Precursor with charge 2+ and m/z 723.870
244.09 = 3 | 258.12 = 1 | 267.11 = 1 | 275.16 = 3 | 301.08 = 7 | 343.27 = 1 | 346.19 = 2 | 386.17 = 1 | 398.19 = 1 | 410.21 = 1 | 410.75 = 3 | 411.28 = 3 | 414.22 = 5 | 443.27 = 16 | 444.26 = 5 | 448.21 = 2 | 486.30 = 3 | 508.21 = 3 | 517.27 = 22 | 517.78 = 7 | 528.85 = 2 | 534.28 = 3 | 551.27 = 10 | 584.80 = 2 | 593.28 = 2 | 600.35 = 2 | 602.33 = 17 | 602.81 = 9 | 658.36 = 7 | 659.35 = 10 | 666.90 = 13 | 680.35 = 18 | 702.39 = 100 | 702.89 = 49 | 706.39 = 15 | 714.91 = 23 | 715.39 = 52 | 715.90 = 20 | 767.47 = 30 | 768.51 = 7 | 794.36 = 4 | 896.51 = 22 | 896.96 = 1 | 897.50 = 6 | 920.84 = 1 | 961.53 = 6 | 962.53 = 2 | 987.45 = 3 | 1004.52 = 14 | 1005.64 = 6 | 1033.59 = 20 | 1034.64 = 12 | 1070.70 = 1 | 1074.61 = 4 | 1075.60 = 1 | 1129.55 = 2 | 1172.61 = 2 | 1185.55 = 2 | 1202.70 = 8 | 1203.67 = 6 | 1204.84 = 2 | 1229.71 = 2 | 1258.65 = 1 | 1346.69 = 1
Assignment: [Carbamyl]-AEGIHEGGPLPAGAK
ID confidence: probable, 85%
Formula: C62H99N19O21 | Backbone bonds with an ion: 10 of 14 | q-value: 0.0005 | Source protein: Phospholipid-binding protein (BAE27_00820, A0A1E7YT17) | Neutral mass: 1445.725 Da | Residues the ladder does not order: P9-L10, G13-K15
Peak assignments:
244.09 = 3 "b2" | 258.12 = 1 "none" | 267.11 = 1 "none" | 275.16 = 3 "y3" | 301.08 = 7 "b3" | 343.27 = 1 "none" | 346.19 = 2 "y4" | 386.17 = 1 "none" | 398.19 = 1 "none" | 410.21 = 1 "none" | 410.75 = 3 "none" | 411.28 = 3 "none" | 414.22 = 5 "b4" | 443.27 = 16 "y5" | 444.26 = 5 "y5 isotope" | 448.21 = 2 "none" | 486.30 = 3 "none" | 508.21 = 3 "none" | 517.27 = 22 "y11++" | 517.78 = 7 "none" | 528.85 = 2 "none" | 534.28 = 3 "b5-NH3" | 551.27 = 10 "b5" | 584.80 = 2 "none" | 593.28 = 2 "none" | 600.35 = 2 "none" | 602.33 = 17 "y13++" | 602.81 = 9 "none" | 658.36 = 7 "none" | 659.35 = 10 "none" | 666.90 = 13 "y14++" | 680.35 = 18 "b6" | 702.39 = 100 "none" | 702.89 = 49 "none" | 706.39 = 15 "none" | 714.91 = 23 "precursor-H2O++" | 715.39 = 52 "none" | 715.90 = 20 "none" | 767.47 = 30 "y9" | 768.51 = 7 "y9 isotope" | 794.36 = 4 "b8" | 896.51 = 22 "y10" | 896.96 = 1 "none" | 897.50 = 6 "none" | 920.84 = 1 "none" | 961.53 = 6 "none" | 962.53 = 2 "none" | 987.45 = 3 "b10-NH3" | 1004.52 = 14 "b10" | 1005.64 = 6 "b10 isotope" | 1033.59 = 20 "y11" | 1034.64 = 12 "y11 isotope" | 1070.70 = 1 "none" | 1074.61 = 4 "none" | 1075.60 = 1 "none" | 1129.55 = 2 "none" | 1172.61 = 2 "b12" | 1185.55 = 2 "none" | 1202.70 = 8 "none" | 1203.67 = 6 "none" | 1204.84 = 2 "none" | 1229.71 = 2 "none" | 1258.65 = 1 "none" | 1346.69 = 1 "none"

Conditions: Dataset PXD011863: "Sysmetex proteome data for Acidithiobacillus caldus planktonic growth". Organism: Acidithiobacillus caldus. Sample details: material: planktonic cells. Proteolysis: trypsin. The mass spectrometer was LTQ Orbitrap Elite. Expect fragment mass errors of up to 0.5 m/z.